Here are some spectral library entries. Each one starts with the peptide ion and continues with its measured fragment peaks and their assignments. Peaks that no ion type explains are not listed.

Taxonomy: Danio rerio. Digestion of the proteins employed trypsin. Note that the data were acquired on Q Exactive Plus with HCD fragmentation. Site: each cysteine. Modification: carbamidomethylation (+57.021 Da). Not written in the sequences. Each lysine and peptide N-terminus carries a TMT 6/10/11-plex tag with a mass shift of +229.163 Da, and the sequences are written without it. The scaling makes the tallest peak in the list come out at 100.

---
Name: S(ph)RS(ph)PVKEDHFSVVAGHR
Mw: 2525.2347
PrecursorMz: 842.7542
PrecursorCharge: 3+
mz_values: [810.090, 1009.530, 903.991, 175.119, 710.371, 230.170, 725.402, 110.071, 872.474, 805.932, 1124.554, 938.502, 588.338, 894.986, 759.359, 112.087, 1253.594, 539.305, 455.292, 622.293, 440.233, 991.516, 798.453, 818.406, 652.858]
intensity_values: [100.0, 24.3, 20.0, 19.0, 15.8, 14.1, 6.7, 5.1, 3.6, 3.5, 3.3, 2.9, 2.9, 2.8, 2.7, 2.6, 2.4, 2.2, 2.2, 2.1, 2.1, 2.0, 1.9, 1.8, 1.8]
label: ["precursor-98^3", "y9", "y14^2", "y1", "b8-98^2", "tag ion", "y7", "immonium H", "y8", "y12^2", "y10", "y15-98^2", "b6-98^2", "y14-18^2", "b8^2", "immonium R-17", "y11", "y5", "b2-98", "b3-98", "y4", "y9-18", "internal PVKED", "b5-98", "b7-98^2"]
Confidence: 99%

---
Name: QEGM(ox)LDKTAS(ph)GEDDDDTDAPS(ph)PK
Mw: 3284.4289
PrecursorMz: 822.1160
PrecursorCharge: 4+
mz_values: [369.192, 473.327, 639.400, 320.204, 376.275, 265.058, 230.170, 1190.525, 1226.045, 404.711, 638.850, 737.378, 689.374, 542.349, 724.892, 919.438, 759.406, 237.167, 967.460, 909.948, 855.440, 487.270, 1082.490, 271.678, 1024.975, 852.437, 358.228, 691.327, 217.081, 231.060, 901.422, 640.323, 1239.513, 237.063, 199.071, 787.917, 804.410, 1275.029, 544.292, 346.087, 102.055, 1016.451]
intensity_values: [100.0, 55.9, 26.7, 24.7, 20.3, 18.5, 15.6, 14.0, 11.3, 9.3, 9.1, 8.7, 8.2, 8.1, 8.0, 7.0, 7.0, 6.8, 6.3, 5.3, 5.3, 5.1, 5.0, 4.9, 4.9, 4.7, 4.4, 4.2, 3.3, 3.3, 3.2, 3.2, 3.2, 3.1, 2.8, 2.4, 2.3, 2.3, 2.1, 2.1, 2.1, 2.0]
label: ["y4^2", "y2", "y4-98", "y4-98^2", "y1", "internal PS(ph)", "tag ion", "b18-98^2", "b19-98^2", "y5^2", "b7^2", "y4", "b8^2", "y3-98", "b9^2", "b6", "b10-98^2", "y2^2", "b14-98^2", "b13-98^2", "b6-64", "b2", "b16-98^2", "y3-98^2", "b15-98^2", "b12-98^2", "b1", "b4", "internal DT", "internal DD", "b12^2", "y3", "b18^2", "internal PS(ph)-28", "internal DT-18", "b11-98^2", "b5", "b19^2", "b3", "internal DDD", "immonium E", "b14^2"]
Confidence: 98%

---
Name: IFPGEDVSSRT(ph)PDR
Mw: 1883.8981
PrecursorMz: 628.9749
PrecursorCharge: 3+
mz_values: [596.312, 175.119, 387.197, 450.237, 230.170, 888.464, 490.322, 700.871, 120.081, 343.253, 806.907, 649.308, 315.259, 644.395, 112.087, 773.438, 722.840, 399.150, 102.055, 499.228, 855.897, 507.751, 470.235, 622.967, 659.353, 369.187, 187.108, 273.118, 749.853]
intensity_values: [100.0, 39.7, 24.3, 22.3, 22.1, 21.5, 17.8, 17.5, 11.9, 11.8, 10.2, 7.2, 7.1, 5.2, 5.2, 4.7, 4.5, 4.5, 4.1, 4.1, 3.8, 3.5, 3.2, 2.8, 2.6, 2.6, 2.5, 2.2, 1.7]
label: ["precursor-98^3", "y1", "y3", "y8-98^2", "tag ion", "b6", "b2", "b11-98^2", "immonium F", "b1", "b13-98^2", "y12-98^2", "a1", "b4", "immonium R-17", "b5", "y13-98^2", "internal PGED", "immonium E", "y8^2", "b13^2", "y9-98^2", "y4-98", "precursor-18^3", "b10^2", "y3-18", "internal VS", "y2-17", "b11^2"]
Confidence: 95%

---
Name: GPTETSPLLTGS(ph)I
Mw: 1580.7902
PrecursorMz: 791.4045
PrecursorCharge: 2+
mz_values: [1012.545, 258.143, 201.122, 802.410, 1125.629, 359.190, 784.399, 984.551, 715.378, 230.169, 614.331, 211.143, 183.148, 774.414, 1226.676, 457.166, 472.274, 1097.633, 215.138, 682.406, 324.227, 197.127, 485.289, 159.075, 687.379, 570.251, 586.336, 1208.657, 1352.714, 287.189, 697.370, 899.461, 411.258, 102.055, 425.272, 780.382, 299.098, 187.143, 356.119, 552.242]
intensity_values: [100.0, 93.4, 89.6, 85.0, 54.3, 44.5, 32.7, 30.6, 27.6, 25.6, 22.1, 21.9, 17.2, 15.6, 15.6, 14.4, 13.2, 12.7, 11.2, 10.8, 9.4, 8.9, 7.3, 6.2, 6.2, 6.0, 6.0, 5.9, 5.6, 5.5, 5.3, 4.6, 4.5, 4.4, 4.1, 3.9, 3.7, 3.6, 3.3, 3.2]
label: ["b8", "y3-98", "y2-98", "b6", "b9", "y4-98", "b6-18", "a8", "b5", "tag ion", "b4", "internal PL", "internal PL-28", "a6", "b10", "y4", "y5-98", "a9", "internal LT", "y7-98", "internal PLL", "internal LT-18", "b3", "internal TG", "a5", "y5", "a4", "b10-18", "b12-98", "b1", "b5-18", "b7", "internal SPLL", "immonium E", "internal PLLT", "y7", "y2", "internal LT-28", "y3", "y5-18"]
Confidence: 99%